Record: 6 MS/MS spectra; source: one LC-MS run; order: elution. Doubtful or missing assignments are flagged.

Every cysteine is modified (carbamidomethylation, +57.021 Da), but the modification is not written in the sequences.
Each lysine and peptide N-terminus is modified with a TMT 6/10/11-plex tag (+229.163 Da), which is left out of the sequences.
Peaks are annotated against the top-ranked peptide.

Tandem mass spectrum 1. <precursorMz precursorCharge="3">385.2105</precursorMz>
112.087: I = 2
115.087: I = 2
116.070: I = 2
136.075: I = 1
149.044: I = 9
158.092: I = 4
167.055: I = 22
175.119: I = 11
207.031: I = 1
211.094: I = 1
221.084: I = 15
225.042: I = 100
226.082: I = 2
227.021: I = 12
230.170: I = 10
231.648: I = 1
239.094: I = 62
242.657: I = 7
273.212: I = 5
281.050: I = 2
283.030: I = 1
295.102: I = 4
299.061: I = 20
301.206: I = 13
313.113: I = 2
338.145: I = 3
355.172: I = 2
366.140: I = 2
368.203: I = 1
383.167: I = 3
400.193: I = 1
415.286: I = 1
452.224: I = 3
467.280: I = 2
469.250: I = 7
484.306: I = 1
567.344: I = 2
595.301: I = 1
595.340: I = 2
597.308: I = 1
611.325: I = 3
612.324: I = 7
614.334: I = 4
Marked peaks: 175.119 y1 +R | 158.092 y1-NH3 | 112.087 R-NH3 immonium | 136.075 Y immonium | 230.170 whole tag
What it could be:
  RYEETAR (prob. 0.50)
  GGGGGGHGGRR (prob. 0.10)

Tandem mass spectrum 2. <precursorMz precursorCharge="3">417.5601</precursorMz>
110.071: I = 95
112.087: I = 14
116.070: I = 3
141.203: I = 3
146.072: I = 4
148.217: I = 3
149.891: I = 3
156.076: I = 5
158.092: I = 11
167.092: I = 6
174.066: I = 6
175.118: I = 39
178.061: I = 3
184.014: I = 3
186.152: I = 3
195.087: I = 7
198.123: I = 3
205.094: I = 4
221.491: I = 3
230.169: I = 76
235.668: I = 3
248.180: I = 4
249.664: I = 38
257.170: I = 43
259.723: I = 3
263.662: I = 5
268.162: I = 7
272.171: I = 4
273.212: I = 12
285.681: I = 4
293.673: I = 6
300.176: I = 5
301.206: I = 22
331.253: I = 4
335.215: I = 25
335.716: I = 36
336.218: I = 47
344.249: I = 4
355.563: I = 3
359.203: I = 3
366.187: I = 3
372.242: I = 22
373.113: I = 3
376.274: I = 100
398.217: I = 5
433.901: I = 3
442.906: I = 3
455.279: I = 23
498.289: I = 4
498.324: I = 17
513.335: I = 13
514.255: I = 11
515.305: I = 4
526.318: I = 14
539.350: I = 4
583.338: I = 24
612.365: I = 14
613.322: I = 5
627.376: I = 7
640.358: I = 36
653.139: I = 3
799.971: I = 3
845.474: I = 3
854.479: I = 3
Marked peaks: 376.274 y1 +K | 513.335 y2 +H | 257.170 y2^2 | 285.681 y3^2 +G | 627.376 y4 +G | 301.206 b1 +A | 372.242 b2 +A | 455.279 b3-H3PO4 | 526.318 b4-H3PO4 | 583.338 b5-H3PO4 | 640.358 b6-H3PO4 | 273.212 a1 | 344.249 a2 | 167.092 internal-GH-CO | 195.087 internal-GH | 110.071 H immonium | 230.169 whole tag
What it could be:
  AAT[Phospho]AGGHK (prob. 0.99)

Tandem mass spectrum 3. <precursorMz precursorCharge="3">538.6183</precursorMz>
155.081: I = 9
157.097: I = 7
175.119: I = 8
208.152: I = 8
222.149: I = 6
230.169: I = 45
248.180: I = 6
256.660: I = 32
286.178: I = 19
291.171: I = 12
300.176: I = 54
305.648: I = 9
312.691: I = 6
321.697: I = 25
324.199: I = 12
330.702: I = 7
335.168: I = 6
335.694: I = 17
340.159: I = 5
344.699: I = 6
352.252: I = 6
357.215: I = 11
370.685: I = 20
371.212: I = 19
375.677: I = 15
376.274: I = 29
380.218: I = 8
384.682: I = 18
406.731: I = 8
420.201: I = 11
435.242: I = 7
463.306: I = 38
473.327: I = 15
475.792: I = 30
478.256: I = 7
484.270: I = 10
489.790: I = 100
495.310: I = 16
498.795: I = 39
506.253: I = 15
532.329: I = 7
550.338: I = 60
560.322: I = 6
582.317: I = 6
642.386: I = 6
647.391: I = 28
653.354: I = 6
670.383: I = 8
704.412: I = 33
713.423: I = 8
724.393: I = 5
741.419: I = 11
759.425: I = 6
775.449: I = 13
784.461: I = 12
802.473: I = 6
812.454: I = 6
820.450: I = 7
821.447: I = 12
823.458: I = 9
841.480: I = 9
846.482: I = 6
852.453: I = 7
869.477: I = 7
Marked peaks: 376.274 y1 +K | 463.306 y2 +S | 550.338 y3 +S | 647.391 y4 +P | 324.199 y4^2 | 704.412 y5 +G | 775.449 y6 +A | 846.482 y7 +A | 222.149 b2^2 +RG | 305.648 b3^2 +S[Phospho] | 384.682 b5^2 +SA | 420.201 b6^2 +A | 532.329 y3-H2O | 256.660 b3-H3PO4^2 | 300.176 b4-H3PO4^2 | 340.159 b4-H2O^2 | 670.383 b5-H3PO4 | 335.694 b5-H3PO4^2 | 375.677 b5-H2O^2 | 741.419 b6-H3PO4 | 371.212 b6-H3PO4^2 | 812.454 b7-H3PO4 | 406.731 b7-H3PO4^2 | 869.477 b8-H3PO4 | 435.242 b8-H3PO4^2 | 155.081 internal-GP | 230.169 whole tag
What it could be:
  RGS[Phospho]SAAAGPSSK (prob. 0.95)

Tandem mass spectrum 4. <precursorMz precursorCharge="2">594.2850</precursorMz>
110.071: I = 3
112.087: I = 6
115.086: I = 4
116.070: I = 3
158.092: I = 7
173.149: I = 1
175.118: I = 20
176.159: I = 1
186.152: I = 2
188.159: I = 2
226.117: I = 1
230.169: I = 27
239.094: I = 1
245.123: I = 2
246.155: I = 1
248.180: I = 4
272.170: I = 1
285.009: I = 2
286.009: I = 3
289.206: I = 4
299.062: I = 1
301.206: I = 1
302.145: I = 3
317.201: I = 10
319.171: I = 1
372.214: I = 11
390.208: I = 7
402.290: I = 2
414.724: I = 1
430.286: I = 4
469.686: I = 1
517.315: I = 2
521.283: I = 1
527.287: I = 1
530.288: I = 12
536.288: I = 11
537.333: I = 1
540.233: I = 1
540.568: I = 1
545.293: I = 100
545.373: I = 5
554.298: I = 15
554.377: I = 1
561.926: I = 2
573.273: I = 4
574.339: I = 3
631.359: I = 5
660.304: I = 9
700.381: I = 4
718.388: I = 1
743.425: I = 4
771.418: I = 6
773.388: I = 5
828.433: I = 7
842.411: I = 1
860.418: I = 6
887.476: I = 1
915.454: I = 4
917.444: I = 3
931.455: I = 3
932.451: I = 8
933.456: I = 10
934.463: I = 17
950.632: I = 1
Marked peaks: 175.118 y1 +R | 319.171 y3 +GS | 390.208 y4 +A | 317.201 b1 +S | 430.286 b2 +L | 517.315 b3 +S | 574.339 b4 +G | 631.359 b5 +G | 158.092 y1-NH3 | 245.123 y2-NH3 | 302.145 y3-NH3 | 573.273 y7-H3PO4 | 660.304 y8-H3PO4 | 773.388 y9-H3PO4 | 700.381 b6-H3PO4 | 771.418 b7-H3PO4 | 828.433 b8-H3PO4 | 289.206 a1 | 402.290 a2 | 545.293 p-H3PO4^2 | 112.087 R-NH3 immonium | 230.169 whole tag
What it could be:
  SLSGGS[Phospho]AGSR (prob. 0.99)

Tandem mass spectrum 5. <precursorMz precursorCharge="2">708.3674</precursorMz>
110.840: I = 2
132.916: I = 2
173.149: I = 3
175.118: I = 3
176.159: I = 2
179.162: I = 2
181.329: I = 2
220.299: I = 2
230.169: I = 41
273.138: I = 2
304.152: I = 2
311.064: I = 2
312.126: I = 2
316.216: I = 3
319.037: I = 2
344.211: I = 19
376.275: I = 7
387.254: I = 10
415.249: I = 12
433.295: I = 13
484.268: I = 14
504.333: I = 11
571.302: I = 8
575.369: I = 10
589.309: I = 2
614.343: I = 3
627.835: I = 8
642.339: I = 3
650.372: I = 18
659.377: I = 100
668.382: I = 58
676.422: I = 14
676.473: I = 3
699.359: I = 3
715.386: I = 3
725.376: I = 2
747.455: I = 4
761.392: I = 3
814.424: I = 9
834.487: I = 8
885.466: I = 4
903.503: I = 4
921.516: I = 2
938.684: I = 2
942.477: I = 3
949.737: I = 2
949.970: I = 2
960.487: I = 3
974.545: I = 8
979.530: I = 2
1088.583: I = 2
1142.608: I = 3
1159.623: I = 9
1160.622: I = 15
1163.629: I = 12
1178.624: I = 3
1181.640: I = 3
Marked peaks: 376.275 y1 +K | 433.295 y2 +G | 504.333 y3 +A | 575.369 y4 +A | 676.422 y5 +T | 747.455 y6 +A | 834.487 y7 +S | 344.211 b1 +N | 415.249 b2 +A | 903.503 y8-H3PO4 | 974.545 y9-H3PO4 | 484.268 b3-H3PO4 | 571.302 b4-H3PO4 | 642.339 b5-H3PO4 | 814.424 b7-H3PO4 | 885.466 b8-H3PO4 | 942.477 b9-H3PO4 | 316.216 a1 | 387.254 a2 | 659.377 p-H3PO4^2 | 699.359 p-H2O^2 | 230.169 whole tag
What it could be:
  NAS[Phospho]SATAAGK (prob. 0.99)

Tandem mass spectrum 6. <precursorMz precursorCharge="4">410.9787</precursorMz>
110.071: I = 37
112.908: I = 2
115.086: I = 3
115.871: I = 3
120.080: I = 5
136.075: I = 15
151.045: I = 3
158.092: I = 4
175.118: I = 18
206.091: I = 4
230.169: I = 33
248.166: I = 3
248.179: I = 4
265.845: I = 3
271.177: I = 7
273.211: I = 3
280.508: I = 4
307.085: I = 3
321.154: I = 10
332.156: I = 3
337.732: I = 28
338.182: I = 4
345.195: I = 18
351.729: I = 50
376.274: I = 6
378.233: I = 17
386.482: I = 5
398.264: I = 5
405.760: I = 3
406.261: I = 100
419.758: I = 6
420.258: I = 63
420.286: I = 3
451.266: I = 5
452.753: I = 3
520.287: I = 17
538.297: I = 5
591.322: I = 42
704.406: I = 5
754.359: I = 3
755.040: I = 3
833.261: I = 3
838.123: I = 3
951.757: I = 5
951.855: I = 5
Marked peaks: 175.118 y1 +R | 338.182 y2 +Y | 451.266 y3 +L | 345.195 b1 +D | 351.729 b2^2 +K | 420.258 b3^2 +H | 280.508 b3^3 | 158.092 y1-NH3 | 321.154 y2-NH3 | 520.287 y4-H3PO4 | 591.322 y5-H3PO4 | 704.406 y6-H3PO4 | 386.482 p-H3PO4^4 | 110.071 H immonium | 136.075 Y immonium | 230.169 whole tag
What it could be:
  DKHLAS[Phospho]LYR (prob. 0.99)

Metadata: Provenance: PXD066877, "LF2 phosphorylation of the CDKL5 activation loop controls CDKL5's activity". The biological material was derived from Chlamydomonas reinhardtii. The sample: method: TMT 6-plex, Q Exactive Plus. The peptides come from proteins digested with trypsin. Note that fragmentation was by HCD.